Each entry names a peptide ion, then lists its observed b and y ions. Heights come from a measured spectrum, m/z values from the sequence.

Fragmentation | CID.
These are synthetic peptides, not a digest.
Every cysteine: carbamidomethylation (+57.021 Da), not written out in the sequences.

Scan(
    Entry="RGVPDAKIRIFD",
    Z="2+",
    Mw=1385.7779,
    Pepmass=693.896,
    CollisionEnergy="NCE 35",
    mz=[313.198, 410.251, 419.251, 489.274, 497.301, 525.278, 537.801, 550.298, 553.843, 587.335, 596.315, 615.846, 627.378, 663.382, 724.410, 791.477, 837.494, 862.515, 977.541, 1074.594, 1173.663, 1230.684],
    h=[3, 3, 5, 9, 22, 74, 5, 7, 12, 5, 7, 9, 100, 16, 7, 3, 3, 66, 3, 5, 2, 5],
    ann=["b(3)", "b(4)", "b(8)++", "y(8)++", "b(9)++", "b(5)", "y(9)++", "y(4)", "b(10)++", "y(10)++", "b(6)", "y(11)++", "b(11)++", "y(5)", "b(7)", "y(6)", "b(8)", "y(7)", "y(8)", "y(9)", "y(10)", "y(11)"]
)

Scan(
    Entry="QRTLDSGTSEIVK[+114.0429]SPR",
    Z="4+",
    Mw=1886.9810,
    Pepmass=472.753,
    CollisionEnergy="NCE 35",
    mz=[175.119, 201.119, 250.153, 272.172, 285.167, 301.174, 307.666, 351.182, 359.204, 377.544, 379.693, 386.215, 396.551, 407.251, 425.561, 430.217, 463.904, 499.299, 501.598, 510.602, 515.288, 538.254, 539.613, 565.812, 571.964, 587.315, 594.323, 601.342, 614.326, 637.839, 644.331, 695.352, 700.410, 701.358, 758.379, 802.418, 813.494],
    h=[2, 2, 2, 7, 1, 17, 8, 16, 20, 2, 3, 3, 1, 11, 6, 3, 100, 7, 2, 2, 10, 9, 2, 9, 3, 4, 18, 19, 8, 12, 9, 5, 8, 5, 1, 1, 2],
    ann=["y(1)", "y(4)+++", "b(4)++", "y(2)", "b(2)", "y(4)++", "b(5)++", "b(6)++", "y(3)", "y(9)+++", "b(7)++", "b(3)", "y(10)+++", "y(6)++", "y(11)+++", "b(8)++", "y(12)+++", "b(4)", "y(13)+++", "b(13)+++", "y(8)++", "b(10)++", "b(14)+++", "y(9)++", "b(15)+++", "y(15)+++", "y(10)++", "y(4)", "b(5)", "y(11)++", "b(12)++", "y(12)++", "y(5)", "b(6)", "b(7)", "y(14)++", "y(6)"]
)

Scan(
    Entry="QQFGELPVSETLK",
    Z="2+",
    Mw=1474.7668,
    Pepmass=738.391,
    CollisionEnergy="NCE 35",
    mz=[361.245, 387.224, 443.766, 577.319, 610.332, 703.341, 773.440, 886.524, 1015.567, 1072.589, 1219.657],
    h=[2, 12, 7, 12, 14, 5, 100, 44, 5, 16, 14],
    ann=["y(3)", "y(7)++", "y(8)++", "y(5)", "y(11)++", "b(6)", "y(7)", "y(8)", "y(9)", "y(10)", "y(11)"]
)

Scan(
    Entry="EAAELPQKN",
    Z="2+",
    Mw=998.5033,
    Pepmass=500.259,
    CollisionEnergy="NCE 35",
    mz=[201.087, 243.637, 261.156, 272.124, 389.214, 400.219, 401.167, 434.232, 435.738, 486.267, 514.251, 599.351, 728.394, 739.362, 799.431, 867.457],
    h=[12, 1, 11, 3, 2, 3, 6, 3, 4, 100, 9, 25, 6, 4, 6, 6],
    ann=["b(2)", "y(4)++", "y(2)", "b(3)", "y(3)", "y(7)++", "b(4)", "b(8)++", "y(8)++", "y(4)", "b(5)", "y(5)", "y(6)", "b(7)", "y(7)", "b(8)"]
)

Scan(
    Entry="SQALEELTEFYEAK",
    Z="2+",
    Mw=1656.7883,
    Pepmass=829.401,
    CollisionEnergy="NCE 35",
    mz=[287.135, 347.193, 400.219, 500.753, 510.256, 529.262, 629.796, 657.324, 658.304, 686.338, 721.856, 771.388, 785.885, 786.367, 872.436, 887.415, 1000.499, 1001.479, 1129.541, 1148.547, 1258.584, 1311.610, 1371.668, 1440.653, 1442.705, 1511.690],
    h=[17, 10, 7, 2, 39, 17, 5, 49, 32, 7, 27, 32, 15, 78, 24, 100, 54, 37, 85, 29, 88, 29, 32, 17, 32, 12],
    ann=["b(3)", "y(3)", "b(4)", "y(8)++", "y(4)", "b(5)", "y(10)++", "y(5)", "b(6)", "y(11)++", "y(12)++", "b(7)", "y(13)++", "y(6)", "b(8)", "y(7)", "y(8)", "b(9)", "y(9)", "b(10)", "y(10)", "b(11)", "y(11)", "b(12)", "y(12)", "b(13)"]
)

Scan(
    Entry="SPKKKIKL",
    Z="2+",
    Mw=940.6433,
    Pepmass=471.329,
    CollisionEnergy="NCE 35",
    mz=[185.092, 260.197, 313.187, 373.281, 379.287, 405.782, 427.813, 441.282, 501.376, 569.377, 629.471, 682.461, 757.566],
    h=[3, 5, 7, 4, 23, 100, 15, 4, 4, 3, 10, 10, 6],
    ann=["b(2)", "y(2)", "b(3)", "y(3)", "y(6)++", "b(7)++", "y(7)++", "b(4)", "y(4)", "b(5)", "y(5)", "b(6)", "y(6)"]
)

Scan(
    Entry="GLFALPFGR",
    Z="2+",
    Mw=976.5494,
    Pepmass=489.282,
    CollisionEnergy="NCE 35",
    mz=[171.113, 318.181, 389.218, 404.229, 476.262, 502.302, 589.346, 599.355, 660.383, 807.451],
    h=[2, 9, 24, 34, 100, 58, 22, 1, 16, 9],
    ann=["b(2)", "b(3)", "b(4)", "y(7)++", "y(4)", "b(5)", "y(5)", "b(6)", "y(6)", "y(7)"]
)

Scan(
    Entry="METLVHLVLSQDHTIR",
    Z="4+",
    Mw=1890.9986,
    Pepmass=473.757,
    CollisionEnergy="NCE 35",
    mz=[261.090, 263.658, 356.178, 389.251, 412.720, 428.717, 440.246, 462.255, 485.259, 510.963, 534.793, 544.646, 587.660, 591.336, 659.865, 709.399],
    h=[9, 2, 2, 2, 1, 2, 6, 19, 5, 5, 8, 100, 51, 10, 5, 2],
    ann=["b(2)", "y(4)++", "b(6)++", "y(3)", "b(7)++", "y(7)++", "y(11)+++", "b(8)++", "y(8)++", "y(13)+++", "y(9)++", "y(14)+++", "y(15)+++", "y(10)++", "y(11)++", "y(12)++"]
)

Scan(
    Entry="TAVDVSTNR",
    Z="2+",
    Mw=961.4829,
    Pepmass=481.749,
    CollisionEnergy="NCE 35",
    mz=[173.092, 175.119, 272.160, 289.162, 387.187, 390.210, 395.706, 431.225, 477.242, 486.256, 573.288, 576.310, 674.336, 691.337, 790.405, 861.442],
    h=[39, 4, 26, 7, 40, 20, 45, 4, 33, 2, 7, 37, 2, 100, 93, 1],
    ann=["b(2)", "y(1)", "b(3)", "y(2)", "b(4)", "y(3)", "y(7)++", "y(8)++", "y(4)", "b(5)", "b(6)", "y(5)", "b(7)", "y(6)", "y(7)", "y(8)"]
)

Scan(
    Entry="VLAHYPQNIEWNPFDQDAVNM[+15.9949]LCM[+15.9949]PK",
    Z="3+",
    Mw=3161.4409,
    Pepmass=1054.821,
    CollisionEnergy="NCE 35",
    mz=[391.201, 421.256, 463.201, 551.232, 583.304, 584.319, 664.316, 669.796, 676.343, 727.310, 733.365, 781.891, 809.430, 811.351, 849.370, 855.425, 906.392, 912.939, 923.473, 925.394, 976.968, 999.431, 1024.462, 1034.482, 1036.557, 1063.953, 1070.000, 1095.500, 1119.534, 1120.495, 1165.600, 1176.556, 1177.516, 1210.526, 1241.545, 1250.073, 1290.072, 1306.616, 1338.585, 1351.679, 1371.604, 1386.631, 1453.612, 1460.149, 1465.722, 1475.651, 1600.680, 1697.733, 1709.844, 1811.776, 1824.870, 1952.929],
    h=[11, 2, 2, 19, 1, 9, 19, 4, 4, 2, 13, 2, 6, 20, 79, 10, 21, 12, 4, 100, 11, 18, 35, 19, 40, 2, 13, 24, 59, 16, 27, 13, 9, 23, 8, 8, 11, 22, 12, 24, 3, 31, 14, 47, 63, 1, 2, 17, 2, 3, 2, 1],
    ann=["y(3)", "b(4)", "y(7)++", "y(4)", "b(10)++", "b(5)", "y(5)", "y(11)++", "b(11)++", "y(12)++", "b(12)++", "b(13)++", "b(7)", "y(6)", "y(14)++", "b(14)++", "y(15)++", "b(15)++", "b(8)", "y(7)", "b(16)++", "y(16)++", "y(8)", "b(17)++", "b(9)", "y(17)++", "b(18)++", "y(9)", "b(19)++", "y(18)++", "b(10)", "b(20)++", "y(19)++", "y(10)", "y(20)++", "b(21)++", "y(21)++", "b(22)++", "y(11)", "b(11)", "y(22)++", "b(23)++", "y(12)", "b(24)++", "b(12)", "y(24)++", "y(13)", "y(14)", "b(14)", "y(15)", "b(15)", "b(16)"]
)

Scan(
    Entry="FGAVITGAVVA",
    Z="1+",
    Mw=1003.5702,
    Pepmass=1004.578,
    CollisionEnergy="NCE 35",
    mz=[488.287, 517.298, 589.334, 630.382, 646.356, 717.393, 800.488, 816.461, 915.530],
    h=[3, 5, 4, 3, 4, 20, 2, 98, 100],
    ann=["b(5)", "y(6)", "b(6)", "y(7)", "b(7)", "b(8)", "y(9)", "b(9)", "b(10)"]
)

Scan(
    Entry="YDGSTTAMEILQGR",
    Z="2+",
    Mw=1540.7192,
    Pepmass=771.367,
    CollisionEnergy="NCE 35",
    mz=[232.140, 279.098, 336.119, 360.199, 423.151, 459.247, 473.283, 524.199, 560.295, 586.367, 603.811, 625.246, 632.322, 689.835, 696.284, 715.410, 827.324, 846.450, 917.487, 956.367, 1018.535, 1069.451, 1119.583, 1182.535, 1206.615, 1263.636, 1310.593, 1367.615],
    h=[12, 4, 7, 47, 7, 3, 74, 5, 4, 48, 3, 11, 8, 5, 16, 73, 11, 100, 82, 18, 58, 27, 37, 32, 10, 15, 30, 4],
    ann=["y(2)", "b(2)", "b(3)", "y(3)", "b(4)", "y(8)++", "y(4)", "b(5)", "y(10)++", "y(5)", "y(11)++", "b(6)", "y(12)++", "y(13)++", "b(7)", "y(6)", "b(8)", "y(7)", "y(8)", "b(9)", "y(9)", "b(10)", "y(10)", "b(11)", "y(11)", "y(12)", "b(12)", "b(13)"]
)